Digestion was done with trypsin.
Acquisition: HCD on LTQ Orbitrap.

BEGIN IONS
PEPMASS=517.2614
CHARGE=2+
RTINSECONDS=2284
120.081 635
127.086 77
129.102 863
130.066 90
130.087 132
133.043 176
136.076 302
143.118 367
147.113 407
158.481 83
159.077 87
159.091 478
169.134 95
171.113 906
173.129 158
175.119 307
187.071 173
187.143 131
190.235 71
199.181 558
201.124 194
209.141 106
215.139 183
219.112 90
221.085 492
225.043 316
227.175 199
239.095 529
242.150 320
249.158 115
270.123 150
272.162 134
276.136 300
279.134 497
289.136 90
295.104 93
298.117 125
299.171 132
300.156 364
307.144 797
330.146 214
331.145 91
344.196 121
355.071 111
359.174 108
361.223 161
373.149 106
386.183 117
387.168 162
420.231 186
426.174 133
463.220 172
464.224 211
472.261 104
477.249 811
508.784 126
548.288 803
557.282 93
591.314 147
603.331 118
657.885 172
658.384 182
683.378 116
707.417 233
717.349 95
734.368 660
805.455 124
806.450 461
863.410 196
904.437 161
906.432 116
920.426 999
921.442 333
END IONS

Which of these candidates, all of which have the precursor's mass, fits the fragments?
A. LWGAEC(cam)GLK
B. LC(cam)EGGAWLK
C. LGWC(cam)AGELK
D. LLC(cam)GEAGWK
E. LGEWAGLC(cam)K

Which one? E, LGEWAGLC(cam)K. Looking at matched b and y ions, we get 4 for A, 2 for B, 4 for C, 3 for D and 10 for E.

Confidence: 0.99
Assigned peaks: y1 at 147.113, y2 at 307.144, y3 at 420.231, y4 at 477.249, y5 at 548.288, y6 at 734.368, y7 at 863.410, y8 at 920.426, b2 at 171.113, b3 at 300.156, y1-H2O at 129.102, y1-NH3 at 130.087, y2-H2O at 289.136, y6-NH3^2 at 359.174, a2 at 143.118, a3 at 272.162, AGL internal at 242.150, GLC(cam) internal at 331.145, GEW internal at 373.149, EWA internal at 387.168, imm. C(cam) at 133.043, imm. W at 159.091